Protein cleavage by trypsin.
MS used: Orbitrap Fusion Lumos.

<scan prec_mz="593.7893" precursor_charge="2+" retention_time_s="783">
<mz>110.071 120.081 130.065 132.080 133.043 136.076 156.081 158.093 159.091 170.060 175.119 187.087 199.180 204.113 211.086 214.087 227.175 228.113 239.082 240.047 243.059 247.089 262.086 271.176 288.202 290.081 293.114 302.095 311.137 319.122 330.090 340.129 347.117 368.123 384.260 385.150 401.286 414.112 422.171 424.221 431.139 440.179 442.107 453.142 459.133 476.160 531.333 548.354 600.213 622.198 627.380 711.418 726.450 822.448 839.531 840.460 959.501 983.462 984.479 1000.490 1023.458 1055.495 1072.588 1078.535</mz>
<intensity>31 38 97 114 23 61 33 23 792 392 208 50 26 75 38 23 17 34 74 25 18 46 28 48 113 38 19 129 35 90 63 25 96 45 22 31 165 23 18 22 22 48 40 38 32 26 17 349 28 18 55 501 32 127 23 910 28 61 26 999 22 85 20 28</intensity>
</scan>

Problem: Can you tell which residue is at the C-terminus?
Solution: Arginine [R].

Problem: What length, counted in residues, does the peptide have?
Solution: Length: 8 residues.

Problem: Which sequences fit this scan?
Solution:
- WC(+57.02)EYFILR | confident

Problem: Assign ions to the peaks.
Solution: immonium F 120.081, immonium C(cam) 133.043, immonium Y 136.076, y1-NH3 158.093, immonium W 159.091, y1 175.119, internal-IL-CO 199.180, internal-IL 227.175, internal-C(+57.02)E-CO 262.086, y2-NH3 271.176, y2 288.202, internal-C(+57.02)E 290.081, internal-EY 293.114, internal-YF 311.137, a2 319.122, b2 347.117, y3-NH3 384.260, y3 401.286, internal-EYF-H2O 422.171, internal-YFI 424.221, internal-EYF 440.179, internal-C(+57.02)EY 453.142, b3 476.160, y4-NH3 531.333, y4 548.354, internal-C(+57.02)EYF 600.213, y5 711.418, y6-H2O 822.448, y6 840.460, y7-NH3 983.462, y7 1000.490